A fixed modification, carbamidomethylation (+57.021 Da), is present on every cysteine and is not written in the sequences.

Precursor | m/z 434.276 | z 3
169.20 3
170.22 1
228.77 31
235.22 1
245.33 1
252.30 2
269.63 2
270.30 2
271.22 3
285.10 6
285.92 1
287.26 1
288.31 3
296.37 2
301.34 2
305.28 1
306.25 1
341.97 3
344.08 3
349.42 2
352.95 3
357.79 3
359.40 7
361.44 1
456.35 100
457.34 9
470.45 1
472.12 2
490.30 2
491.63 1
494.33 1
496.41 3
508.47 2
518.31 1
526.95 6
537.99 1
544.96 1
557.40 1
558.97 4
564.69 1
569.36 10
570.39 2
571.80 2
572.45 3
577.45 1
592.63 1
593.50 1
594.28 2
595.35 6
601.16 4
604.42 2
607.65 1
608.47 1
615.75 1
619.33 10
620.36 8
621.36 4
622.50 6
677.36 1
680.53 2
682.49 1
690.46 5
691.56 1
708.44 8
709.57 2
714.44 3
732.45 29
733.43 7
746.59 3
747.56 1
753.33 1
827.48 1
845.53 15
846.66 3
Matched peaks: {"228.77": "y4^2", "271.22": "y2-17", "288.31": "y2", "341.97": "y6^2", "359.40": "y3", "456.35": "y4", "457.34": "y4 13C", "490.30": "a5", "569.36": "y5", "570.39": "y5 13C", "619.33": "b6", "714.44": "b7-18", "732.45": "b7", "733.43": "b7 13C", "845.53": "b8", "846.66": "b8 13C"}
Proposed sequence: VLHPATLLPAIR (prob. 99%)
PTMs: none
Molecular formula: C61H105N17O14
Calculated monoisotopic mass: 1299.8027 Da
Explained intensity: 64%
Cleavages seen: 5 of 11
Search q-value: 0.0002

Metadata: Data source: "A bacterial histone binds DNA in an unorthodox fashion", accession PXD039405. Sample conditions: organism: Bdellovibrio bacteriovorus; material: cells; extract: sucrose gradient top fraction (soluble cytosolic proteins); method: LTQ Orbitrap Velos, CID, 120 min stepped gradient. Cleaved with trypsin. Fragmentation used: CID. Fragment m/z values are accurate only to about 0.5.